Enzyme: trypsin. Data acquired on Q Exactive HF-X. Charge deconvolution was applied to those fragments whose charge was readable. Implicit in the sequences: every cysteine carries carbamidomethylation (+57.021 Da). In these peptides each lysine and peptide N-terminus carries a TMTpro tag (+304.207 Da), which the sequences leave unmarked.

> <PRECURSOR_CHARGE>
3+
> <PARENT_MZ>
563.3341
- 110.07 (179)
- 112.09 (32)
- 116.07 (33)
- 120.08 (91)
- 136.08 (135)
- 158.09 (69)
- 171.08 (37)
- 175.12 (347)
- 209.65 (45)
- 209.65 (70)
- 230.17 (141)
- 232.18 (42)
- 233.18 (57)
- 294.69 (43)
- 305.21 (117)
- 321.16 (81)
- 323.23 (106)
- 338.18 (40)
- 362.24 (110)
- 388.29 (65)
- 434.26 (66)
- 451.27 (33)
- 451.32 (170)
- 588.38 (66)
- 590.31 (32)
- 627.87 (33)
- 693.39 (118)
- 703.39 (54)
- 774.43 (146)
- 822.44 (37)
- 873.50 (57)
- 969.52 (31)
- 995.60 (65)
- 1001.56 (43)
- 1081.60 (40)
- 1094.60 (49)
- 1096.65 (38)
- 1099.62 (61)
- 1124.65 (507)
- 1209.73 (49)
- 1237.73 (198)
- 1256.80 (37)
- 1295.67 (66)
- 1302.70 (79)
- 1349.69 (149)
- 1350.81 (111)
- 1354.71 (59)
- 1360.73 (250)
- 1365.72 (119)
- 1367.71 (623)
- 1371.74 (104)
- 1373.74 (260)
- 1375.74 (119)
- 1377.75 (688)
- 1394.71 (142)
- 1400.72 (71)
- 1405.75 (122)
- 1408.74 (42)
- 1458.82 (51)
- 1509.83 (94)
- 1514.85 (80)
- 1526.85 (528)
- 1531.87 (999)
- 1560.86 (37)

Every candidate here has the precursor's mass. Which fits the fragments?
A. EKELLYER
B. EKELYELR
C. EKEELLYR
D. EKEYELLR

C, that is, EKEELLYR.

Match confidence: 0.99
Fragment assignments: 112.09 = immonium R-NH3, 136.08 = immonium Y, 158.09 = y1-NH3, 175.12 = y1, 305.21 = tag ion, 321.16 = y2-NH3, 338.18 = y2, 434.26 = b1, 451.27 = y3, 627.87 = y7++, 693.39 = y5, 822.44 = y6, 995.60 = b3, 1096.65 = a4, 1124.65 = b4, 1209.73 = a5, 1237.73 = b5, 1350.81 = b6